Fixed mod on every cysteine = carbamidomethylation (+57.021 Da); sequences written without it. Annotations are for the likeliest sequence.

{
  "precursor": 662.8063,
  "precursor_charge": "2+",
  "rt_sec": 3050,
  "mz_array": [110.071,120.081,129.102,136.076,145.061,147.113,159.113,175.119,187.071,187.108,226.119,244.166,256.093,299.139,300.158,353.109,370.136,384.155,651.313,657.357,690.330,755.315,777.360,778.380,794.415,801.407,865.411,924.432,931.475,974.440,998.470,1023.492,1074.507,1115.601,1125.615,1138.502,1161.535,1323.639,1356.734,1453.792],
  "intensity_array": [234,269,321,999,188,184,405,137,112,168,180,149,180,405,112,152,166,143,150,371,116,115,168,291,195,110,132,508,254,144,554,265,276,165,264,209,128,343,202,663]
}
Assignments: 136.076: imm. Y; 998.470: y(8); 924.432: y(7)-NH3; 299.139: a(2); 129.102: y(1)-H2O; 778.380: y(6); 120.081: imm. F; 110.071: imm. H; 147.113: y(1); 244.166: y(2); 384.155: b(3); 1161.535: y(9)
Candidate: YYGYYFSHPK, very high
Modifications: none; Calculated mass: 1323.5924 Da; Precursor error: +4.2 ppm; Matched intensity: 41%; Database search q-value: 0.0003; Precursor neutral mass: 1323.598 Da; Order not shown by the fragments: Y5-H8

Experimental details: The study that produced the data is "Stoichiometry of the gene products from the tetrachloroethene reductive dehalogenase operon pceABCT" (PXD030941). The digesting enzyme was trypsin. Data were collected on Orbitrap Exploris 480.